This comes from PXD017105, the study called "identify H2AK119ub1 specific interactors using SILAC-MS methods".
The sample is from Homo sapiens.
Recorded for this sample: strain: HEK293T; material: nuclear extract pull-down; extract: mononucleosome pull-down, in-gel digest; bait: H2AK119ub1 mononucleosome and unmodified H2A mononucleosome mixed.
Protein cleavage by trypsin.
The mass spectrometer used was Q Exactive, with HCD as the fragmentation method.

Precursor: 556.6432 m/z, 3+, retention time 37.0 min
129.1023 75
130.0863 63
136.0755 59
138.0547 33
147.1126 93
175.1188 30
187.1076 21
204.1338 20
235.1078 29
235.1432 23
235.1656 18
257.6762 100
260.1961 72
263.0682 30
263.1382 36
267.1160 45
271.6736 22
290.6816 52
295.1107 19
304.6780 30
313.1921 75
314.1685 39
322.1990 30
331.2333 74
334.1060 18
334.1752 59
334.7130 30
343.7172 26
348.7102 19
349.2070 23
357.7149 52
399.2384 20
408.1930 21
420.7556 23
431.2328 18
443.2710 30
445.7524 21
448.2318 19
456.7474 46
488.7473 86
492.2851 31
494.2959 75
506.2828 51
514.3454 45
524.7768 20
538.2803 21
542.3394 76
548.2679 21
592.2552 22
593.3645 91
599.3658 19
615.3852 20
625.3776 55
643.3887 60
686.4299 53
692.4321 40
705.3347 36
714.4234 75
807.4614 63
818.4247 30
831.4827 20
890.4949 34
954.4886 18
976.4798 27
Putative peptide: (+57.02)-RKTVTAM(+15.99)DVVYALK (confidence 60%) / RK(+57.02)TVTAM(+15.99)DVVYALK (confidence 10%)
Localization is not certain.
Ions assigned for the leading candidate:
  129.10 y1-H2O
  130.09 y1-NH3
  136.08 immonium Y
  147.11 y1
  235.11 internal YA
  235.14 internal VY-CO
  260.20 y2
  263.07 internal M(+15.99)D
  263.14 internal VY
  271.67 b4++
  313.19 b5-H2O++
  314.17 internal DVV
  322.20 b5++
  331.23 y3
  334.11 internal AM(+15.99)D
  334.18 internal VYA
  348.71 b6-H2O++
  357.71 b6++
  431.23 b7++
  443.27 b3
  488.75 b8++
  494.30 y4
  514.35 a4
  538.28 b9++
  542.34 b4
  593.36 y5
  625.38 b5-H2O
  643.39 b5
  686.43 a6
  692.43 y6
  714.42 b6
  807.46 y7
  890.49 y8-CH4SO
  954.49 y8
  976.48 b8